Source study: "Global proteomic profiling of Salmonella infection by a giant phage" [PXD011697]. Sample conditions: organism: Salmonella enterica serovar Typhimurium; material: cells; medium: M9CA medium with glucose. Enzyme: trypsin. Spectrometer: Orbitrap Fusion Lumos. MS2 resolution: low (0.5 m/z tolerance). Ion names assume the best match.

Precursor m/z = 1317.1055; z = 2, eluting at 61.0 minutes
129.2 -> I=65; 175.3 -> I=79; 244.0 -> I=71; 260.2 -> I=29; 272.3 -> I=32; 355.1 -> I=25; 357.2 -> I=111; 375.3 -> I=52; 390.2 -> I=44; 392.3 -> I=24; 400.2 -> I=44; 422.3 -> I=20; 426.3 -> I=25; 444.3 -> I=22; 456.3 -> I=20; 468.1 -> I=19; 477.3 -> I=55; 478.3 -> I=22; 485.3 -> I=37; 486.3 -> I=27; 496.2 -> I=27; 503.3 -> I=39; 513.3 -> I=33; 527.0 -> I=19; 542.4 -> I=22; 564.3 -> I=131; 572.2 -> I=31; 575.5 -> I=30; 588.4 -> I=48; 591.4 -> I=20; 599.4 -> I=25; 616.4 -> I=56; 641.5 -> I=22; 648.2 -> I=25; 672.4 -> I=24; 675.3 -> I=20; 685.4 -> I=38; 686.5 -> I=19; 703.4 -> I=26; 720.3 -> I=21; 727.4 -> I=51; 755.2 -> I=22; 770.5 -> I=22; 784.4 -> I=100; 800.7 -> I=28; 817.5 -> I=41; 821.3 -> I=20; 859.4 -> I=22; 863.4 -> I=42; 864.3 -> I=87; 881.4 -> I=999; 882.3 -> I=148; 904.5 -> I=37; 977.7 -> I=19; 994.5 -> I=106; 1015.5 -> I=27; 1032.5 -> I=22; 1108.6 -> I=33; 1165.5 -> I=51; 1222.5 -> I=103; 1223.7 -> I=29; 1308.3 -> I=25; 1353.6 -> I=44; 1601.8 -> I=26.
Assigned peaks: 175.3: y1+, 260.2: b2+, 272.3: y2-NH3+, 357.2: b3-H2O+, 375.3: b3+, 390.2: y3+, 477.3: y4+, 478.3: y4+ isotope, 485.3: b4-H2O+, 503.3: b4+, 564.3: y5+, 588.4: a5+, 599.4: b5-NH3+, 616.4: b5+, 675.3: a6+, 685.4: b6-H2O+, 703.4: b6+, 727.4: y6+, 784.4: y7+, 817.5: b7+, 863.4: y8-H2O+, 864.3: y8-NH3+, 881.4: y8+, 882.3: y8+ isotope, 904.5: b8+, 994.5: y9+, 1015.5: b9-NH3+, 1032.5: b9+, 1108.6: y10+, 1165.5: y11+, 1222.5: y12+, 1223.7: y12+ isotope, 1308.3: precursor-H2O++, 1353.6: y13+, 1601.8: y15+
Proposed sequence: MKDQLSNSQTFMGGNIPGYSSTNR
Estimated probability: 0.99
Modifications: none | Formula: C109H173N33O39S2 | Theoretical neutral mass: 2632.2010 Da | Mass error: -1.7 ppm | Explained intensity: 78% | Cleavages seen: 20 of 23 | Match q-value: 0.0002 | Order not fixed by the main ion series: M1-K2, T10-F11, T22-N23